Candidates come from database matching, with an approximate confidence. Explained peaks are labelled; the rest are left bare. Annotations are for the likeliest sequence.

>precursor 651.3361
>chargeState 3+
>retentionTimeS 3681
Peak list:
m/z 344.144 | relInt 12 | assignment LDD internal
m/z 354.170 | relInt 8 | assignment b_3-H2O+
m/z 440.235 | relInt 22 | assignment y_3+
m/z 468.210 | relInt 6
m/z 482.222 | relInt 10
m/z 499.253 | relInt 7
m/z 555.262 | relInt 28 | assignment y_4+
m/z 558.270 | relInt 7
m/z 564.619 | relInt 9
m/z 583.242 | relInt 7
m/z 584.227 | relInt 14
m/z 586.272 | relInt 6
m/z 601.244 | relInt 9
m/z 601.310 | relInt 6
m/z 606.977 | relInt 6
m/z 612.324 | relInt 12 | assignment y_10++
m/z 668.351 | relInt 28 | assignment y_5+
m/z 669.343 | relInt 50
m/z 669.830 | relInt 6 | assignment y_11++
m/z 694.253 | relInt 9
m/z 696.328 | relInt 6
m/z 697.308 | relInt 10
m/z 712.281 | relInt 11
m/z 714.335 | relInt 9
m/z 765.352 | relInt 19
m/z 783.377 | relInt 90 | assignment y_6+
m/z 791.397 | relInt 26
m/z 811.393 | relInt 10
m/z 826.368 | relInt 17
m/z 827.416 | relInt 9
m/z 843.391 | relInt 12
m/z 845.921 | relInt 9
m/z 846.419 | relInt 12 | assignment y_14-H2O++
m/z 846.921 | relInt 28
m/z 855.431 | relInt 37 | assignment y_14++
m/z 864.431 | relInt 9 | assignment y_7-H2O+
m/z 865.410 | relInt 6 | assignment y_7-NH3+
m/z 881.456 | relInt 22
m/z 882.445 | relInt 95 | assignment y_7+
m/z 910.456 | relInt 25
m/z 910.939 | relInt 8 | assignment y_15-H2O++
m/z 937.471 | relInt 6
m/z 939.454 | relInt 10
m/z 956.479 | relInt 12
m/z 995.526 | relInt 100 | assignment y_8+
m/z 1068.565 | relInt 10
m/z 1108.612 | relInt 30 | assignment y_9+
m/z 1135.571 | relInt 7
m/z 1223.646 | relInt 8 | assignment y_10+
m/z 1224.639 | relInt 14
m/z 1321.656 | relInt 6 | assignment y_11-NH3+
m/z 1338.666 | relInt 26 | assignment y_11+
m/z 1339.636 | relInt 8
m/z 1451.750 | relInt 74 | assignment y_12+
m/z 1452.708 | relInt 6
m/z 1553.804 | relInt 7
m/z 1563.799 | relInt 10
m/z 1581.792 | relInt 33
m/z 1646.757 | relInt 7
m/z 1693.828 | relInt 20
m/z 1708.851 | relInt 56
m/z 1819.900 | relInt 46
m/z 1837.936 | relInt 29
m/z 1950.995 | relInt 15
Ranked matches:
1) LEEELDDLLVDLDHQR	probable
Precursor mass error: +16.9 ppm | Share of listed intensity explained: 49% | From protein: Isoform 2 of Myosin-9 (MYH9, P35579-2) | Location: 840-855 | Species: Homo sapiens | Neutral mass: 1950.986 Da

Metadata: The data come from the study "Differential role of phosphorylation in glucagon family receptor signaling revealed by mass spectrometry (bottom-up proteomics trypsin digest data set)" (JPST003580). The biological source of the sample is Homo sapiens. The sample: strain: FreeStyle 293-F; material: cells; treatment: vehicle (DMSO); time: 10 min. Digested with trypsin.